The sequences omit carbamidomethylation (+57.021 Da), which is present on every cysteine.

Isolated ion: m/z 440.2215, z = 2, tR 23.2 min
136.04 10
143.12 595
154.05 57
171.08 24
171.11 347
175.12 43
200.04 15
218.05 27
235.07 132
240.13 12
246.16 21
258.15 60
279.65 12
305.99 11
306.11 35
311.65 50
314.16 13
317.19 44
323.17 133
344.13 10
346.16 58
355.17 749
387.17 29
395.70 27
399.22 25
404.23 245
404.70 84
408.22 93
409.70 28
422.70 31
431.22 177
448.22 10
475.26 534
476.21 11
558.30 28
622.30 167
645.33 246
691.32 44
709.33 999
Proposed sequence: AVSM[Oxidation]ASAAR [99%]
Mods: oxidation on M4; Calculated monoisotopic mass: 878.4280 Da; Share of listed intensity explained: 95%; Protein's organism: Homo sapiens; Precursor neutral mass: 878.428 Da
Interpreted peaks: 175.12 (y1), 246.16 (y2), 317.19 (y3), 404.23 (y4), 475.26 (y5), 622.30 (y6), 311.65 (y6^2+), 709.33 (y7), 355.17 (y7^2+), 404.70 (y8^2+), 171.11 (b2), 258.15 (b3), 558.30 (y6-CH4SO), 279.65 (y6-CH4SO^2+), 645.33 (y7-CH4SO), 691.32 (y7-H2O), 323.17 (y7-CH4SO^2+), 346.16 (y7-H2O^2+), 395.70 (y8-H2O^2+), 240.13 (b3-H2O), 387.17 (b4-H2O), 143.12 (a2), 408.22 (prec-CH4SO^2+), 431.22 (prec-H2O^2+), 235.07 (int(SM[Oxidation])), 306.11 (int(SM[Oxidation]A))

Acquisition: Organism: Homo sapiens. Digestion protease: trypsin. Fragmentation by HCD.